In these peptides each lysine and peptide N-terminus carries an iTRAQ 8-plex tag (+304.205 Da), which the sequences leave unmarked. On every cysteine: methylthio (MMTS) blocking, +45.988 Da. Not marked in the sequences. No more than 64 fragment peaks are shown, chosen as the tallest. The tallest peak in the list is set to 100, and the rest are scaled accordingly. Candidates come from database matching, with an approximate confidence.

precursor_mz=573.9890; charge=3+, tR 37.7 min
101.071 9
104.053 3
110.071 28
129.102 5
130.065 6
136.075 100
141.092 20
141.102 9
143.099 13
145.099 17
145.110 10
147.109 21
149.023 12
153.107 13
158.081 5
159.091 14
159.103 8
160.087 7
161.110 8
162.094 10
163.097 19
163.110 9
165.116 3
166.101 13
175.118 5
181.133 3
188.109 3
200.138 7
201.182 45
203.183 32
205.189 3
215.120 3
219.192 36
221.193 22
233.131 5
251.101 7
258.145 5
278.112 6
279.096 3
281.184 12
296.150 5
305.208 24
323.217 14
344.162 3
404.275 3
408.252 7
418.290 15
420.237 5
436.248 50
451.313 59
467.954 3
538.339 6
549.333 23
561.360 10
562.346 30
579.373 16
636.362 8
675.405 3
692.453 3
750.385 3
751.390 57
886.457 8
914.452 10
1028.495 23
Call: MLSDYNIQK
Est. probability: 99%
Other candidates: none
PTMs: only the fixed ones
Explained intensity: 48%
Backbone bonds with an ion: 8 of 8
Order not fixed by the main ion series: none
Peak labels:
Q immonium: 101.071
M immonium: 104.053
Y immonium: 136.075
int DY-CO: 251.101
int YN: 278.112
int DY: 279.096
cleaved tag: 305.208
a1: 408.252
b1: 436.248
y1: 451.313
b2: 549.333
y2-H2O: 561.360
y2-NH3: 562.346
y2: 579.373
b3: 636.362
y3: 692.453
b4: 751.390
a5: 886.457
b5: 914.452
b6: 1028.495

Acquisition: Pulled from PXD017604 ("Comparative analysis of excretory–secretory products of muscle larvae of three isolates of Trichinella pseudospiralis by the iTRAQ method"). Organism of origin: Trichinella pseudospiralis. Conditions of this sample: material: excretory-secretory products of muscle larvae; time: muscle larva stage; isolates mixed: USA, Australia, Russia (2 channels each). The protease used was trypsin. Acquisition instrument: Q Exactive.